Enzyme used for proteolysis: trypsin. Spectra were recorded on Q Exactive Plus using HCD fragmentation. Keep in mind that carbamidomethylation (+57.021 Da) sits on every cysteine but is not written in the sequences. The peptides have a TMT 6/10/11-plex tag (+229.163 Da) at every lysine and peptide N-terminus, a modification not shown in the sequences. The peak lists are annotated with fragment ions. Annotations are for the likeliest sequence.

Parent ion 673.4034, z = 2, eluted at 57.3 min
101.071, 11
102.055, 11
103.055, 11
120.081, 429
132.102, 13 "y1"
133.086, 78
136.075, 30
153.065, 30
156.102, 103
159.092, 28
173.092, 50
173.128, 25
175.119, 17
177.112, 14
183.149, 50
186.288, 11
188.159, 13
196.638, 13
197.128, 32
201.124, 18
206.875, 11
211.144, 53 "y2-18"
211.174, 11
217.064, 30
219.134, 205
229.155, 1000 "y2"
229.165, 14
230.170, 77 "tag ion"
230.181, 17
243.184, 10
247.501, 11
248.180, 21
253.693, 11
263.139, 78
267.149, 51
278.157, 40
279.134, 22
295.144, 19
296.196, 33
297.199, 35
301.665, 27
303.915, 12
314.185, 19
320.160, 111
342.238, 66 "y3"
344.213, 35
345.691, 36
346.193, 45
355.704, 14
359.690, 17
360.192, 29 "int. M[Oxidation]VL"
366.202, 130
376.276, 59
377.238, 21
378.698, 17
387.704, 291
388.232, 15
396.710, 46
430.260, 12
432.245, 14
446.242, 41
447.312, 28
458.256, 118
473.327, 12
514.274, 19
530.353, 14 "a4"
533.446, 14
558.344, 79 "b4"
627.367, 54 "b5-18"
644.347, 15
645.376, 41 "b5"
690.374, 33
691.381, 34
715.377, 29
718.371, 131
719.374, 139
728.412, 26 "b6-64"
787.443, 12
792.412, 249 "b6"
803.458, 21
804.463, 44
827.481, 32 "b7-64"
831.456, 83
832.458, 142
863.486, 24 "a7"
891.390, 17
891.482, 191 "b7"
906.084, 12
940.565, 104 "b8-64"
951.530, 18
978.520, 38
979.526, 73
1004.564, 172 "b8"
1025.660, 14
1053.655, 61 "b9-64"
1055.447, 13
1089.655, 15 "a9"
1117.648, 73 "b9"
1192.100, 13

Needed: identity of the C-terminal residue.
Leucine or isoleucine (L/I)

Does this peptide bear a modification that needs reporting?
The answer is yes: oxidation on M6.

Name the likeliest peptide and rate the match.
1. GTGLSM[Oxidation]VLLPL [high]

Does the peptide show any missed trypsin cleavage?
No, none.

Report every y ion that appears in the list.
y1, y2 and y3.

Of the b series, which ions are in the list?
b4, b5, b6, b7, b8 and b9.